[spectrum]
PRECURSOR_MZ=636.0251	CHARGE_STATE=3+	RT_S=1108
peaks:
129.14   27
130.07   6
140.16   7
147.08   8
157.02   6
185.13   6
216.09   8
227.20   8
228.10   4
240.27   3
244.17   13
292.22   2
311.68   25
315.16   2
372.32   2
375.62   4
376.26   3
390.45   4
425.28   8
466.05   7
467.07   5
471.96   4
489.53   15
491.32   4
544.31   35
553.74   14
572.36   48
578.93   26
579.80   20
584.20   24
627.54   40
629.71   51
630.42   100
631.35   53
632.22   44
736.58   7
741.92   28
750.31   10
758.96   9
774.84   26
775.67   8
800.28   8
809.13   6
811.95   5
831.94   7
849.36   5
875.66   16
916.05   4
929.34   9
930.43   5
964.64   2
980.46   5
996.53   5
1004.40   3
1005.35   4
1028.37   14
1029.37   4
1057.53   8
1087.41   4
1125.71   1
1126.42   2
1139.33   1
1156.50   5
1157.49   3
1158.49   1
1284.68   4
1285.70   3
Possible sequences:
* AGLREGSEEKVKPPRPR - very likely, 90%
Elemental formula: C81H140N28O25 | Monoisotopic mass: 1905.0544 Da | Explained intensity: 24% | Backbone bonds with an ion: 7 of 16 | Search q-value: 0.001 | Source protein: Band 4.1-like protein 1 (Epb41l1, Q9Z2H5) | Protein positions: 558-574 | Organism: Mus musculus
Peak annotations:
| m/z | ion |
|---|---|
| 311.68 | y5++ |
| 750.31 | y6+ |
| 375.62 | y6++ |
| 849.36 | y7+ |
| 425.28 | y7++ |
| 489.53 | y8++ |
| 553.74 | y9++ |
| 129.14 | b2+ |
| 584.20 | b6+ |
| 800.28 | b8+ |
| 929.34 | b9+ |
| 1057.53 | b10+ |
| 1156.50 | b11+ |
| 578.93 | b11++ |
| 1284.68 | b12+ |
| 157.02 | y1-H2O+ |
| 930.43 | b9+ isotope |
| 1157.49 | b11+ isotope |
| 1285.70 | b12+ isotope |

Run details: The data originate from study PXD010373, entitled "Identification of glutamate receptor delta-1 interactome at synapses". The biological source of the sample is Mus musculus. Conditions of this sample: strain: Swiss; material: brain synaptic membrane fraction; time: postnatal day 15; extract: immunoprecipitation, on-bead tryptic digest. Proteins were proteolysed with trypsin. Instrument used: Orbitrap Fusion Lumos. Fragmentation used: HCD. MS2 resolution: low (0.5 m/z tolerance).